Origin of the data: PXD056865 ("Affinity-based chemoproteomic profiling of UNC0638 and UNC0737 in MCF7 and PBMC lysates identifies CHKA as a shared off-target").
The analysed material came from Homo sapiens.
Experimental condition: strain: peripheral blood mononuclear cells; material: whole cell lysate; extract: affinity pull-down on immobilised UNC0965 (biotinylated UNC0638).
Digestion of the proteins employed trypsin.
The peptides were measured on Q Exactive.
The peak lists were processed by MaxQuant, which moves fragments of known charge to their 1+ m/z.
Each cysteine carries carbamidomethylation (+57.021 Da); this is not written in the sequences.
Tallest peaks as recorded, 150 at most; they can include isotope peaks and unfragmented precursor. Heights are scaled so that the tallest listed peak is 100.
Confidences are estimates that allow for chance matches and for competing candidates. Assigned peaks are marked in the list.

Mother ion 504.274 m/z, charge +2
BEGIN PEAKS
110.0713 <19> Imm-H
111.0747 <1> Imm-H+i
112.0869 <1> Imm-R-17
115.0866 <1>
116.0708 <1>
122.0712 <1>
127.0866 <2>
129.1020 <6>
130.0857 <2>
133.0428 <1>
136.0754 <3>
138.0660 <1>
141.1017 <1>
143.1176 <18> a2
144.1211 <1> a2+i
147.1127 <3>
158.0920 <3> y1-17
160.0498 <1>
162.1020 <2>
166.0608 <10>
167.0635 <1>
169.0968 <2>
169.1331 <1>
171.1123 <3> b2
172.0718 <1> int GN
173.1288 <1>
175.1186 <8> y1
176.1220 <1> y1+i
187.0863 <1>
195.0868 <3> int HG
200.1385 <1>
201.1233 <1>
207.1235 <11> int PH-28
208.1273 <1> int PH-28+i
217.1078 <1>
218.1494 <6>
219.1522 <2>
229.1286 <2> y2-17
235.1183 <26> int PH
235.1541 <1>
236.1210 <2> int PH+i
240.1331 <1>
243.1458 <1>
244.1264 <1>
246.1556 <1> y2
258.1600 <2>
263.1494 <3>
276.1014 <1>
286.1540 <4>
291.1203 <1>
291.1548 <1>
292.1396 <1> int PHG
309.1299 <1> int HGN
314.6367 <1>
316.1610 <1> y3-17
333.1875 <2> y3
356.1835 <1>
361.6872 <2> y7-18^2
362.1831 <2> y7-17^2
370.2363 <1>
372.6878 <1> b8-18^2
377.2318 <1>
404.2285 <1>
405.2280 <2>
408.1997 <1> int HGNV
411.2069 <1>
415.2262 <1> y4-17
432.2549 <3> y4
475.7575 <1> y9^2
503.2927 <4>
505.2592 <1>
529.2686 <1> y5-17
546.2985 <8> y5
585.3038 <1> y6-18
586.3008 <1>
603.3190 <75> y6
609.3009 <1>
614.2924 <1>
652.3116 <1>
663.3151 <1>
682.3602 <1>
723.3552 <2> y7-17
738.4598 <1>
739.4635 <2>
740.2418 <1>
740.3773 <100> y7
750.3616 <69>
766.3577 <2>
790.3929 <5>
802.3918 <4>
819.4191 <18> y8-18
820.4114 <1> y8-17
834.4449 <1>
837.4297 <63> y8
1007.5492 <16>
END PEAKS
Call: GLPHGNVSAR 99%
Formula: C42H70N16O13; Explained intensity: 69%; Backbone bonds with an ion: 9 of 9; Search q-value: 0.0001; Precursor neutral mass: 1006.533 Da; Order taken from the database: none